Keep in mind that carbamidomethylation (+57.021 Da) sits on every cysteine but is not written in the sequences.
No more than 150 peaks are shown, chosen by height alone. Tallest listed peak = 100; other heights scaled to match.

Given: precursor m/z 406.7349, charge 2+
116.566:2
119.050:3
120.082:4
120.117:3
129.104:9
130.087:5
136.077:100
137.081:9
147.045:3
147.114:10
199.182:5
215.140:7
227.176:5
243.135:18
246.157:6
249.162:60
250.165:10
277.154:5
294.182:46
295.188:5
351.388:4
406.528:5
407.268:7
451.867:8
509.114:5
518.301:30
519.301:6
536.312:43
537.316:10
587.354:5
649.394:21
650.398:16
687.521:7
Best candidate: YIEIFK 0.95
Calculated mass: 811.4480 Da
Precursor error: +8.9 ppm
Intensity explained: 86%
Residues whose order the peaks leave open: E3-I4
Peak assignments:
| m/z | ion |
|---|---|
| 120.082 | imm. F |
| 129.104 | y1-H2O |
| 130.087 | y1-NH3 |
| 136.077 | imm. Y |
| 137.081 | imm. Y 13C |
| 147.114 | y1 |
| 215.140 | int. IE-CO |
| 243.135 | int. IE |
| 249.162 | a2 |
| 250.165 | a2 13C |
| 277.154 | b2 |
| 294.182 | y2 |
| 295.188 | y2 13C |
| 518.301 | y4-H2O |
| 519.301 | y4-H2O 13C |
| 536.312 | y4 |
| 537.316 | y4 13C |
| 649.394 | y5 |
| 650.398 | y5 13C |

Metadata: Sample species: Homo sapiens. Digested with trypsin. The method of fragmentation was HCD.